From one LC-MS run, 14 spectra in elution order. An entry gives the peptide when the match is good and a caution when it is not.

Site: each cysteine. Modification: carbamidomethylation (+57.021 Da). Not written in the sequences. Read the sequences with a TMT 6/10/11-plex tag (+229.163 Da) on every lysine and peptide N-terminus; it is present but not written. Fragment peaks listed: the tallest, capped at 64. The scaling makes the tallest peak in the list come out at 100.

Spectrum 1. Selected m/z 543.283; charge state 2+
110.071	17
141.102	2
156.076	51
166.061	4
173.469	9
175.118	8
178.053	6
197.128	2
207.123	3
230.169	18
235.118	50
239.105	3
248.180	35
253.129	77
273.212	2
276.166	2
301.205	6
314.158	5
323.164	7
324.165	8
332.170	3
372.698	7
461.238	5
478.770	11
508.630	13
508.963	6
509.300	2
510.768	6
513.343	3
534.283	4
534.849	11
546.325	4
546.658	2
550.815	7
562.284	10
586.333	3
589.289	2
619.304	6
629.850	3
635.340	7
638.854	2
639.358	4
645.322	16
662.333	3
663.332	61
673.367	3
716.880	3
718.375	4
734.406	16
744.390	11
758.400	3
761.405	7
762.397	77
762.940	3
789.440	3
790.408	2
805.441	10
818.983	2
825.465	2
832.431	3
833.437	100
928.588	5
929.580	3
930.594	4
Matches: {"ACTTVAPH": "99%"}
Source protein: Glucoamylase (CTHT_0002240, G0RZA2); Position in protein: 279-286; Specificity: one end was not made by the enzyme
Peak labels: y1 (156.076) | y2 (253.129) | y3 (324.165) | b1 (301.205) | b2 (461.238) | b3 (562.284) | b4 (663.332) | b5 (762.397) | b6 (833.437) | y2-18 (235.118) | b4-18 (645.322) | b5-18 (744.390) | a1 (273.212) | a4 (635.340) | a5 (734.406) | a6 (805.441) | parent-18^2 (534.283) | imm(H) (110.071) | tag ion (230.169)

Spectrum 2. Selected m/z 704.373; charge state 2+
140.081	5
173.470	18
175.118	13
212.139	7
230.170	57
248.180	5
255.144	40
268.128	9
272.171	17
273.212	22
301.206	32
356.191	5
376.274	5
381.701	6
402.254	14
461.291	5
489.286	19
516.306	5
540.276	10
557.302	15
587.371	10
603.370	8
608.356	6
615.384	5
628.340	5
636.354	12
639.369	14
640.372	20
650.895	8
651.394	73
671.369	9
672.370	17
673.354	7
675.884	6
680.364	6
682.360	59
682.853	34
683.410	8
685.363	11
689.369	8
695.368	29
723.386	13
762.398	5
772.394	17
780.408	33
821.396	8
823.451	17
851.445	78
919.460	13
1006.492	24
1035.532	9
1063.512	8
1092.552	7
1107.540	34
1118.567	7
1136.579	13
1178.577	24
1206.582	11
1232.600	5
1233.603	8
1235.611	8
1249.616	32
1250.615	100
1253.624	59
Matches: {"ATSFSGAPSTPR": "99%"}
Source protein: Nucleoporin NUP152 (NUP152, G0SDP9); Position in protein: 148-159
Peak labels: y1 (175.118) | y2 (272.171) | y5 (557.302) | y6 (628.340) | y7 (685.363) | y8 (772.394) | y9 (919.460) | y10 (1006.492) | y11 (1107.540) | b1 (301.206) | b2 (402.254) | b3 (489.286) | b4 (636.354) | b5 (723.386) | b6 (780.408) | b7 (851.445) | b9 (1035.532) | b10 (1136.579) | y2-17 (255.144) | y3-17 (356.191) | y5-17 (540.276) | b6-18 (762.398) | b10-18 (1118.567) | a1 (273.212) | a3 (461.291) | a4 (608.356) | a7 (823.451) | parent-18^2 (695.368) | tag ion (230.170)

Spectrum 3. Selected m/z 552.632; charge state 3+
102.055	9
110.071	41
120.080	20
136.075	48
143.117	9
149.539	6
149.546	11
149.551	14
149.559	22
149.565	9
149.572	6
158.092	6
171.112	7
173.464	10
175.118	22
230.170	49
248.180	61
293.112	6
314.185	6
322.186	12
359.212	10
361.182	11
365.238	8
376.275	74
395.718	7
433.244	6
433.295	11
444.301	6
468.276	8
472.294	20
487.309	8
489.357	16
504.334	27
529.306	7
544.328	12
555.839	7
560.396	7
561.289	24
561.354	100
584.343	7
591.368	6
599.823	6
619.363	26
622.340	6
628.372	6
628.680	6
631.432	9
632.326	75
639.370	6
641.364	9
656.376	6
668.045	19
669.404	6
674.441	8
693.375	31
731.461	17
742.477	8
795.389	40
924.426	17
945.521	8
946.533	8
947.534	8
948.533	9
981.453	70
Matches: {"MAEAYEGLGQK picked at isotope +1": "99%"}
Source protein: SET domain-containing protein (CTHT_0055420, G0SC03); Position in protein: 674-684
Peak labels: y1 (376.275) | y2 (504.334) | y3 (561.354) | y4 (674.441) | y5 (731.461) | b3 (561.289) | b4 (632.326) | b5 (795.389) | b6 (924.426) | b7 (981.453) | y2-17 (487.309) | y3-17 (544.328) | internal GL-28 (143.117) | internal GL (171.112) | internal YE (293.112) | imm(E) (102.055) | imm(Y) (136.075) | tag ion (230.170)

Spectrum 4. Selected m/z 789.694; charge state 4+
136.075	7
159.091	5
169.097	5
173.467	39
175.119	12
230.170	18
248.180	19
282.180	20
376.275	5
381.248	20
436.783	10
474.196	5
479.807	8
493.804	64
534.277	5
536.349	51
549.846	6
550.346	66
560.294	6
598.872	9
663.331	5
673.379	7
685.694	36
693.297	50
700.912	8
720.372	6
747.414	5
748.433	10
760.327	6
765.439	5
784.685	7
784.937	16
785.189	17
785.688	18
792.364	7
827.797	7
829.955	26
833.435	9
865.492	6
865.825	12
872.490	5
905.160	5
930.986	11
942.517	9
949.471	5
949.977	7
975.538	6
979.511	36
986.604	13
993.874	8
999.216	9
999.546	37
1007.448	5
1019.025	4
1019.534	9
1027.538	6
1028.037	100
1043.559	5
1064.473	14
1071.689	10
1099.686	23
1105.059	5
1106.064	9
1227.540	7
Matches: {"VKGENIPPSDEEKEQILWQAR picked at isotope +2": "99%"}
Source protein: Chitin synthase-like protein (CTHT_0049020, G0SB61); Position in protein: 94-114
Peak labels: y1 (175.119) | y4 (560.294) | y5 (673.379) | y8 (1043.559) | y9^2 (700.912) | y10^2 (765.439) | y11^2 (829.955) | y13^2 (930.986) | y14^2 (979.511) | y15^2 (1028.037) | y15^3 (685.694) | y20^3 (942.517) | b4^2 (436.783) | b5 (986.604) | b5^2 (493.804) | b6 (1099.686) | b6^2 (550.346) | b7^2 (598.872) | b10^2 (748.433) | b14^3 (747.414) | b16^3 (827.797) | b17^3 (865.492) | b20^3 (993.874) | y15-18^2 (1019.025) | y15-17^2 (1019.534) | a6 (1071.689) | parent-18^4 (784.685) | parent-17^4 (784.937) | imm(W) (159.091) | tag ion (230.170) | parent-17^4 M+1 (785.189) | b17^3 M+1 (865.825)

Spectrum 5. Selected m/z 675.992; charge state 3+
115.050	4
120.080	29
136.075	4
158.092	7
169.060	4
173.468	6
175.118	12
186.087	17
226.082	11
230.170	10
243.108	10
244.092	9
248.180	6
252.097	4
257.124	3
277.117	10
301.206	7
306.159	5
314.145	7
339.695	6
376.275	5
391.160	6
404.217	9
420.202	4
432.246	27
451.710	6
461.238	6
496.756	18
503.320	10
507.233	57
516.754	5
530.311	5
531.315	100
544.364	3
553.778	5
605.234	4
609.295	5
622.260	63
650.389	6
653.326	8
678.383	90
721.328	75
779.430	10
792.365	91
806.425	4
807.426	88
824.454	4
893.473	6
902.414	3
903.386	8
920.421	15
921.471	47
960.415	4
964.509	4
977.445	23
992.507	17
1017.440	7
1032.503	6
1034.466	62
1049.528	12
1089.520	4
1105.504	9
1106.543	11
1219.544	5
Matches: {"AMVFENAGGQAVDSNMR": "99%"}
Source protein: Fructose-1,6-bisphosphatase (CTHT_0042460, G0SAJ0); Position in protein: 297-313; Specificity: one end was not made by the enzyme
Peak labels: y1 (175.118) | y2 (306.159) | y3 (420.202) | y4 (507.233) | y5 (622.260) | y6 (721.328) | y7 (792.365) | y8 (920.421) | y9 (977.445) | y10 (1034.466) | y11 (1105.504) | y12 (1219.544) | b1 (301.206) | b2 (432.246) | b3 (531.315) | b4 (678.383) | b5 (807.426) | b6 (921.471) | b7 (992.507) | b8 (1049.528) | b9 (1106.543) | y1-17 (158.092) | y5-17 (605.234) | y8-18 (902.414) | y8-18^2 (451.710) | y9-17 (960.415) | y10-17 (1017.440) | b8-17 (1032.503) | b9-17 (1089.520) | a3 (503.320) | a4 (650.389) | a5 (779.430) | a6 (893.473) | a7 (964.509) | internal GG (115.050) | internal NA (186.087) | internal EN-18 (226.082) | internal NAG (243.108) | internal EN (244.092) | internal GQA (257.124) | internal FE (277.117) | internal AGGQ (314.145) | internal FEN (391.160) | imm(F) (120.080) | tag ion (230.170)

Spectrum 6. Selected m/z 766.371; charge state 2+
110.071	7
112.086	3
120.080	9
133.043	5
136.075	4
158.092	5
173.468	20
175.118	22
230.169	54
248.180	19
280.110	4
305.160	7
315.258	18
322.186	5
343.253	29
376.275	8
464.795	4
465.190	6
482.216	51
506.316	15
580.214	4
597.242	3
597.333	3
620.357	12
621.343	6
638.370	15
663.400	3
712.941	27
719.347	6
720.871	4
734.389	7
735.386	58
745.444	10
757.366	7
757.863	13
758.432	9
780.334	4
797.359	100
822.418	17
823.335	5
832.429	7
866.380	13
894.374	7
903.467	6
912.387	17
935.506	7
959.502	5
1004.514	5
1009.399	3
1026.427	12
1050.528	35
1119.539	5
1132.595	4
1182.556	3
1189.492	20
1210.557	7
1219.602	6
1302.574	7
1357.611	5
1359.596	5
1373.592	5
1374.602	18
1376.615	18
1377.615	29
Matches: {"LYNN(deam)SIDCFR": "99%"}
Source protein: Mitochondrial aspartate-glutamate transporter AGC1 (CTHT_0052990, G0SDU1); Position in protein: 384-393
Peak labels: y1 (175.118) | y2 (322.186) | y3 (482.216) | y4 (597.242) | y6 (797.359) | y7 (912.387) | y8 (1026.427) | y9 (1189.492) | b1 (343.253) | b2 (506.316) | b3 (620.357) | b4 (735.386) | b5 (822.418) | b6 (935.506) | b7 (1050.528) | b8 (1210.557) | y1-17 (158.092) | y2-17 (305.160) | y3-17 (465.190) | y4-17 (580.214) | y6-17 (780.334) | y7-18 (894.374) | y8-17 (1009.399) | a1 (315.258) | a8 (1182.556) | parent-18^2 (757.366) | parent-17^2 (757.863) | imm(R-17) (112.086) | imm(F) (120.080) | imm(C(cam)) (133.043) | imm(Y) (136.075) | tag ion (230.169)

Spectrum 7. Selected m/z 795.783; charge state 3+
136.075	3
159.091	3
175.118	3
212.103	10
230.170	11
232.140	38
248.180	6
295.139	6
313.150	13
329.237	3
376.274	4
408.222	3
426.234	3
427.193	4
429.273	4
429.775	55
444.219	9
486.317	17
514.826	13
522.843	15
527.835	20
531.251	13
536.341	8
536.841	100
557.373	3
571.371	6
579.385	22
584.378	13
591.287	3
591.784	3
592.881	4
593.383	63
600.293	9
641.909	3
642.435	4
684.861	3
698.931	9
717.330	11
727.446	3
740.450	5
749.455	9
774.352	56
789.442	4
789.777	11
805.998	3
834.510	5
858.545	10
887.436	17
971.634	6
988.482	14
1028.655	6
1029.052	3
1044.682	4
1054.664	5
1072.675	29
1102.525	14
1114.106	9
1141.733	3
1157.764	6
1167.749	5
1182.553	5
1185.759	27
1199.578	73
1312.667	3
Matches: {"VKGDLTIPNTIGWSPDGR picked at isotope +1": "99%"}
Source protein: SMP-30/Gluconolactonase/LRE-like region domain-containing protein (CTHT_0024290, G0S5C2); Position in protein: 159-176
Peak labels: y1 (175.118) | y2 (232.140) | y4 (444.219) | y5 (531.251) | y6 (717.330) | y7 (774.352) | y8 (887.436) | y9 (988.482) | y10 (1102.525) | y11 (1199.578) | y11^2 (600.293) | y12 (1312.667) | b1 (329.237) | b4 (858.545) | b4^2 (429.775) | b5 (971.634) | b5^2 (486.317) | b6 (1072.675) | b6^2 (536.841) | b7 (1185.759) | b7^2 (593.383) | b8^2 (641.909) | b9^2 (698.931) | b10^2 (749.455) | b11^2 (805.998) | b12^2 (834.510) | y4-17 (427.193) | y11-17 (1182.553) | y11-18^2 (591.287) | y11-17^2 (591.784) | b6-18 (1054.664) | b6-18^2 (527.835) | b7-18 (1167.749) | b7-18^2 (584.378) | b10-18^2 (740.450) | a6 (1044.682) | a7 (1157.764) | parent-18^3 (789.442) | parent-17^3 (789.777) | internal PN (212.103) | internal PNT-18 (295.139) | internal PNT (313.150) | internal TIPN (426.234) | imm(W) (159.091) | tag ion (230.170)

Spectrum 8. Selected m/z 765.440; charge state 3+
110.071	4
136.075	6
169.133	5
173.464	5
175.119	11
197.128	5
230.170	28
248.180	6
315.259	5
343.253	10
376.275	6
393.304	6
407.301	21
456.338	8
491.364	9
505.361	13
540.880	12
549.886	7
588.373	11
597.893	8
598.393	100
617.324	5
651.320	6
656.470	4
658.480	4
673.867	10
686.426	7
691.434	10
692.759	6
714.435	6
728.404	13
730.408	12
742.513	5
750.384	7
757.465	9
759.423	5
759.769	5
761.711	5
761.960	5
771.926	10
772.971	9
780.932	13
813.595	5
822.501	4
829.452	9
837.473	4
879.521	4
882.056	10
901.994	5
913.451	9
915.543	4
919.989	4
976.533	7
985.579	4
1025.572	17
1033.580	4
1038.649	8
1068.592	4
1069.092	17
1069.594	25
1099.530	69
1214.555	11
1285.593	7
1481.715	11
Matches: {"LLKPVAN(deam)WYVNAAGYR": "99%"}
Source protein: Cytochrome b-c1 complex subunit 7 (CTHT_0063540, G0SEF3); Position in protein: 21-36
Peak labels: y1 (175.119) | y6 (651.320) | y7 (750.384) | y8 (913.451) | y9 (1099.530) | y10 (1214.555) | y11 (1285.593) | y13 (1481.715) | y14^2 (919.989) | y15^2 (976.533) | b1 (343.253) | b2 (456.338) | b3 (813.595) | b3^2 (407.301) | b5^2 (505.361) | b6^2 (540.880) | b7^2 (598.393) | b8^2 (691.434) | b9^2 (772.971) | b10^2 (822.501) | b11^2 (879.521) | a1 (315.259) | parent-17^3 (759.769) | internal PV-28 (169.133) | internal PV (197.128) | imm(Y) (136.075) | tag ion (230.170)

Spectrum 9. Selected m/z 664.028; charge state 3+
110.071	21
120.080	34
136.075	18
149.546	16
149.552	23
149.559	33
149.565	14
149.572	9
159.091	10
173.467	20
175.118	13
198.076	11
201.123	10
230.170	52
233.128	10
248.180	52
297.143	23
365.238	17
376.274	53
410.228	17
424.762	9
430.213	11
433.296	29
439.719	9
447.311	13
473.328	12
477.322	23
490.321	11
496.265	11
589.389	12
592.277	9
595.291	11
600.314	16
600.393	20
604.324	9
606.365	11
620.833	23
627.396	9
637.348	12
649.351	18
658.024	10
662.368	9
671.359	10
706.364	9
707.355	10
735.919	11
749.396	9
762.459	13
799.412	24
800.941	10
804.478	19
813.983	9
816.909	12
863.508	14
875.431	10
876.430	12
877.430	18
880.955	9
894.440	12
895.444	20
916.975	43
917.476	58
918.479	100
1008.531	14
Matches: unknown

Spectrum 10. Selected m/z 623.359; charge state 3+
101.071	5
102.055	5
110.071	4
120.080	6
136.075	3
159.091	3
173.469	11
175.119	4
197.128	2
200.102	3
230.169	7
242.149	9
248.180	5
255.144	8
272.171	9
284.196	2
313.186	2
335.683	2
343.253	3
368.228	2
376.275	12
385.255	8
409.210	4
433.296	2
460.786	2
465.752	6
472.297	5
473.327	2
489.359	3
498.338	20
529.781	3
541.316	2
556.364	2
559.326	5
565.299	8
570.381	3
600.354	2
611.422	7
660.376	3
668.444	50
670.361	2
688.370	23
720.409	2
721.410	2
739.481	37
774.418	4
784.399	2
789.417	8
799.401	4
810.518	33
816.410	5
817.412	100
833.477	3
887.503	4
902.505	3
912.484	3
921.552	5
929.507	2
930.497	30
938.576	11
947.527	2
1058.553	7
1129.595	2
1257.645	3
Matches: {"IESEELQAAGIILPR": "99%"}
Source protein: TeaA receptor TeaR (CTHT_0068370, G0SH19); Position in protein: 97-111
Peak labels: y1 (175.119) | y2 (272.171) | y3 (385.255) | y4 (498.338) | y5 (611.422) | y6 (668.444) | y7 (739.481) | y8 (810.518) | y9 (938.576) | b1 (343.253) | b2 (472.297) | b3 (559.326) | b4 (688.370) | b5 (817.412) | b6 (930.497) | b7 (1058.553) | b8 (1129.595) | b10 (1257.645) | y2-17 (255.144) | y3-17 (368.228) | y9-17 (921.552) | b3-18 (541.316) | b4-18 (670.361) | b5-18 (799.401) | b6-18 (912.484) | a4 (660.376) | a5 (789.417) | a6 (902.505) | internal QA (200.102) | internal LQ (242.149) | internal GII (284.196) | internal LQA (313.186) | imm(Q) (101.071) | imm(E) (102.055) | tag ion (230.169)

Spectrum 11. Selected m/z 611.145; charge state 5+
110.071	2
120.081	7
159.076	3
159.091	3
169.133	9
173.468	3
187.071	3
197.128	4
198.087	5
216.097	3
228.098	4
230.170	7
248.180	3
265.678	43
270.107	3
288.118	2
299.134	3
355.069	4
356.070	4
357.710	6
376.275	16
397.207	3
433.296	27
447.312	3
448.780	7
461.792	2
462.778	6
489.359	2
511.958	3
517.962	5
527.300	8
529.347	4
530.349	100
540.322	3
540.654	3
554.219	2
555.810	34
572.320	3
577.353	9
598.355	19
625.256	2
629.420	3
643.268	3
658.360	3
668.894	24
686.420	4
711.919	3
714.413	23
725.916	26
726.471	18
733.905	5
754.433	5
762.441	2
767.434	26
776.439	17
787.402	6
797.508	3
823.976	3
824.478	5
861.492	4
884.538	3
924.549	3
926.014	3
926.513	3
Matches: {"YLAHPIEGILNTIGETGSASAPVPGK picked at isotope +1": "99%"}
Source protein: 26S proteasome regulatory subunit-like protein (CTHT_0044010, G0S8Z7); Position in protein: 54-79
Peak labels: y1 (376.275) | y2 (433.296) | y3 (530.349) | y3^2 (265.678) | y4 (629.420) | y5 (726.471) | y6 (797.508) | y7 (884.538) | b3 (577.353) | b4 (714.413) | b4^2 (357.710) | b6 (924.549) | b6^2 (462.778) | b7^2 (527.300) | b8^2 (555.810) | b10^2 (668.894) | b11^2 (725.916) | b12^2 (776.439) | b14^2 (861.492) | b15^2 (926.014) | b12-18^2 (767.434) | b13-18^2 (823.976) | a4 (686.420) | internal TG (159.076) | internal PV-28 (169.133) | internal EG (187.071) | internal PV (197.128) | internal NT-18 (198.087) | internal NT (216.097) | internal GET-18 (270.107) | internal GET (288.118) | internal PIEG (397.207) | imm(H) (110.071) | tag ion (230.170) | b13-18^2 M+1 (824.478) | b15^2 M+1 (926.513)

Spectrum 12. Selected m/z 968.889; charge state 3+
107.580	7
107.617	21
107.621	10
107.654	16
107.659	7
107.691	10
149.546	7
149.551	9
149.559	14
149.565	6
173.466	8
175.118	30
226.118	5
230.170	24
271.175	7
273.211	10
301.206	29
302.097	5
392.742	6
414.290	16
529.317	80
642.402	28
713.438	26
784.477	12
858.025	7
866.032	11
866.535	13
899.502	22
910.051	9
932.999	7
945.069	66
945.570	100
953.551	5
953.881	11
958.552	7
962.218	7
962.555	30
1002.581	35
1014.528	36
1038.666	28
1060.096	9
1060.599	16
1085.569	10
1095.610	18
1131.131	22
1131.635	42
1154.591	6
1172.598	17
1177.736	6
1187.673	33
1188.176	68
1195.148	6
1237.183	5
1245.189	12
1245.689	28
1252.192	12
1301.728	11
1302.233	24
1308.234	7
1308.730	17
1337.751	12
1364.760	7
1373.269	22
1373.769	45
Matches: {"ALDIAADDASPAGPTIRPQVISLLLR picked at isotope +2": "99%"}
Source protein: NONE-like protein (CTHT_0008190, G0RZZ7); Position in protein: 186-211
Peak labels: y1 (175.118) | y9 (1038.666) | y16^2 (866.032) | y18^2 (945.069) | y19^2 (1002.581) | y20^2 (1060.096) | y21^2 (1095.610) | y22^2 (1131.131) | y23^2 (1187.673) | y24^2 (1245.189) | y25^2 (1301.728) | b1 (301.206) | b2 (414.290) | b3 (529.317) | b4 (642.402) | b5 (713.438) | b6 (784.477) | b7 (899.502) | b8 (1014.528) | b9 (1085.569) | b10 (1172.598) | b17^2 (932.999) | b22^2 (1195.148) | b24^2 (1308.234) | y2-17 (271.175) | y10-17 (1177.736) | b10-18 (1154.591) | a1 (273.211) | parent-18^3 (962.218) | parent-17^3 (962.555) | internal PQ (226.118) | internal ADD (302.097) | tag ion (230.170) | y16^2 M+1 (866.535) | y18^2 M+1 (945.570) | y20^2 M+1 (1060.599) | y22^2 M+1 (1131.635) | y23^2 M+1 (1188.176) | y24^2 M+1 (1245.689) | y25^2 M+1 (1302.233) | b24^2 M+1 (1308.730)

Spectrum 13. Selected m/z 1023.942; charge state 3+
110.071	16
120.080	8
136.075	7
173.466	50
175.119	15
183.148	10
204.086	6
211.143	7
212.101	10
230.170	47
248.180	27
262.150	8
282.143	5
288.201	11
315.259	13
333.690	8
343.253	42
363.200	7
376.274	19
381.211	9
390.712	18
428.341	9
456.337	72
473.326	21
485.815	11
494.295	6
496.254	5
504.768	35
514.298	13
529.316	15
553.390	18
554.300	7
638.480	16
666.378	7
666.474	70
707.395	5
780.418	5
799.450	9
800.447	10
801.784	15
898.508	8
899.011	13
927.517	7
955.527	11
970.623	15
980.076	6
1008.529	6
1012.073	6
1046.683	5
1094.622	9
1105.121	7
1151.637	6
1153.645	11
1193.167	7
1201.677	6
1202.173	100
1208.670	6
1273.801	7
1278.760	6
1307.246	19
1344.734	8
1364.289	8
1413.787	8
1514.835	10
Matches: {"LLPIPPSVLGGPLATGEAADKVPELR picked at isotope +1": "99%"}
Source protein: Putative rab guanyl-nucleotide exchange factor (CTHT_0000130, G0RXR6); Position in protein: 581-606
Peak labels: y1 (175.119) | y2 (288.201) | y4 (514.298) | y6 (970.623) | y6^2 (485.815) | y11 (1413.787) | y11^2 (707.395) | y12 (1514.835) | y15^2 (898.508) | y17^2 (955.527) | y18^2 (1012.073) | y20^2 (1105.121) | y21^2 (1153.645) | y22^2 (1202.173) | y24^2 (1307.246) | b1 (343.253) | b2 (456.337) | b3 (553.390) | b4 (666.474) | b8 (1046.683) | b11 (1273.801) | y22-18^2 (1193.167) | a1 (315.259) | a2 (428.341) | a4 (638.480) | internal LP-28 (183.148) | internal LP (211.143) | internal GGP (212.101) | internal PPS (282.143) | internal PPSV (381.211) | internal PPSVL (494.295) | tag ion (230.170) | y15^2 M+1 (899.011)

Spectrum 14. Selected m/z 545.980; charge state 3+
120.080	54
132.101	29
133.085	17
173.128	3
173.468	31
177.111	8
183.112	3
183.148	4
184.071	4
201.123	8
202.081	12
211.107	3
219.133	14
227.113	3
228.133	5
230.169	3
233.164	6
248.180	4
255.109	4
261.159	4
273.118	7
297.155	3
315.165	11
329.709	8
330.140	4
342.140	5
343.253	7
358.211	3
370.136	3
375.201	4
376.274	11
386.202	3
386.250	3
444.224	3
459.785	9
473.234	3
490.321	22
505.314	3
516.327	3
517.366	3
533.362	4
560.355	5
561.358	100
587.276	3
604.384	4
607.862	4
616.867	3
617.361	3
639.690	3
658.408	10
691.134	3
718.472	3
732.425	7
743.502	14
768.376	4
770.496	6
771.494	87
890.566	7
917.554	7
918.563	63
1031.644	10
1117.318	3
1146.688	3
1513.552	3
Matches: {"LFAPIFINSAGGSL": "99%"}
Source protein: ABC transporter domain-containing protein (CTHT_0043490, G0S8U8); Position in protein: 899-912; Specificity: one end was not made by the enzyme
Peak labels: y1 (132.101) | y2 (219.133) | b1 (343.253) | b2 (490.321) | b3 (561.358) | b4 (658.408) | b5 (771.494) | b6 (918.563) | b7 (1031.644) | y2-18 (201.123) | y4-18 (315.165) | y5-18 (386.202) | y6-18 (473.234) | y7-18 (587.276) | a3 (533.362) | a5 (743.502) | a6 (890.566) | internal NS-18 (184.071) | internal NS (202.081) | internal IN (228.133) | internal IF-28 (233.164) | internal NSA-18 (255.109) | internal IF (261.159) | internal NSA (273.118) | internal NSAG (330.140) | internal PIF (358.211) | internal FIN (375.201) | imm(F) (120.080) | tag ion (230.169)

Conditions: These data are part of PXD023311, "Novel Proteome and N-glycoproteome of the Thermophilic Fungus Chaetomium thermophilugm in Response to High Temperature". Sample from Thermochaetoides thermophila. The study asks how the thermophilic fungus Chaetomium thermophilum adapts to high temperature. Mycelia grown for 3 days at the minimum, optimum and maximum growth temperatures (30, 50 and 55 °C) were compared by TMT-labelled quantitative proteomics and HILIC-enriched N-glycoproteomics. The peptides come from proteins digested with trypsin. Precursors were fragmented using HCD; instrument: Q Exactive Plus.